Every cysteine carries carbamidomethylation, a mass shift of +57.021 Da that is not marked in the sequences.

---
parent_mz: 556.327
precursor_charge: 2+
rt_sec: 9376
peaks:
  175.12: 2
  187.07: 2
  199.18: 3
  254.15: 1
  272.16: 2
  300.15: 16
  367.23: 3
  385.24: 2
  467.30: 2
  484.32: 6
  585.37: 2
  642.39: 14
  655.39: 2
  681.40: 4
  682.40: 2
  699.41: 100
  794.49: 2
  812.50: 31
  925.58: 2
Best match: ADLIGGTPLVR
Probability correct: 99%
PTMs: none
Elemental formula: C49H86N14O15
Bonds covered: 7 of 10
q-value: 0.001
Neutral mass: 1110.639 Da
Peak identities: y(1) at 175.12; y(4) at 484.32; y(5) at 585.37; y(6) at 642.39; y(7) at 699.41; y(8) at 812.50; y(9) at 925.58; b(2) at 187.07; b(3) at 300.15; y(4)-NH3 at 467.30; y(7)-H2O at 681.40; y(8)-H2O at 794.49; a(3) at 272.16

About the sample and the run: Species of origin: Schaalia odontolytica. The sample: material: cell wall; medium: brain heart infusion (BHI) broth; time: 24 h growth; extract: mutanolysin-released cell wall proteins. Digestion: trypsin. Which instrument? Orbitrap Fusion.